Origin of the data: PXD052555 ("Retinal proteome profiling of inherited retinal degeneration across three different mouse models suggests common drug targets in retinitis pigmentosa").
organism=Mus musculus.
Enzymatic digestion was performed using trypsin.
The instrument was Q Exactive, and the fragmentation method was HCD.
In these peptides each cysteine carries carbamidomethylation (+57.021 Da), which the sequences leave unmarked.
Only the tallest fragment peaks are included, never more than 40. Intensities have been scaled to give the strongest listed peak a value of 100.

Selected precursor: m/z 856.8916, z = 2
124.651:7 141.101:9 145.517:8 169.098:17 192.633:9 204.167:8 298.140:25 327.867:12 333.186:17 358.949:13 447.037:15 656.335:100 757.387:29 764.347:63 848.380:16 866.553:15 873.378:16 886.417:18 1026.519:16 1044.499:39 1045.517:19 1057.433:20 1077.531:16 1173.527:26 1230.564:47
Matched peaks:
y3 +ASR 333.19
y6 +PPE 656.34
y7 +T 757.39
y8 +E 886.42
y10 +GT 1044.50
y11 +E 1173.53
y12 +G 1230.56
y15^2 +PAE 764.35
b12 1057.43
prec-17^2 848.38
internal AP-28 141.10
internal AP 169.10
internal PAE 298.14
Hits:
* GGAPAEGEGTETPPEASR, probability 90%
Molecular formula: C69H109N21O30 | Calculated monoisotopic mass: 1711.7649 Da | Backbone bonds with an ion: 8 of 17 | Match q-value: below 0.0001 | Measured neutral mass: 1711.769 Da | Stretches of unproven order: G1-A3, P4-E6, G9-T10, P13-E15, A16-R18